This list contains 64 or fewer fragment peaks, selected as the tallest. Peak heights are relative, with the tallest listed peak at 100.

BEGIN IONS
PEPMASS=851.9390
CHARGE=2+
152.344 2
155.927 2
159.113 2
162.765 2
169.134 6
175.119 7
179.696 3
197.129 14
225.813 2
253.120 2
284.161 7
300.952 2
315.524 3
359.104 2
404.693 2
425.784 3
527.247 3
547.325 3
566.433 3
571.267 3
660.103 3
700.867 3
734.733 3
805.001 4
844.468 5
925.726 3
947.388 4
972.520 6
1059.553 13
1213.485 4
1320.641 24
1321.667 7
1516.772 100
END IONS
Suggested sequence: SVPVSSSSGAAQNSGIVR - strong
Elemental formula: C69H119N23O27; Monoisotopic mass: 1701.8646 Da; Error: -0.7 ppm; Source protein: Protein NEDD1 (Nedd1, P33215); Residues: 325-342; Protein's organism: Mus musculus; Precursor neutral mass: 1701.863 Da
Peak identities: y1 175.119, y8 844.468, y10 972.520, y11 1059.553, y14 1320.641, y16 1516.772, b3 284.161, a2 159.113, int VP-CO 169.134, int VP 197.129

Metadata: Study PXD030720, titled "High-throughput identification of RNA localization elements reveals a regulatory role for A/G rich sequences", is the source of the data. The sample was sourced from Mus musculus. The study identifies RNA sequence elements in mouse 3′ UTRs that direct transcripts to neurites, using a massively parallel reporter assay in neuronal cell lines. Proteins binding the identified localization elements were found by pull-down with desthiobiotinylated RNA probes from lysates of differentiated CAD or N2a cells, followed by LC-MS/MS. The sample: material: RNA pull-down eluate from differentiated neuronal cell lysate; extract: desthiobiotinylated RNA affinity purification. The proteins were cleaved with trypsin. The mass spectrometer was Q Exactive HF. Processing: isotope clusters collapsed and converted to charge 1; other peaks left as measured.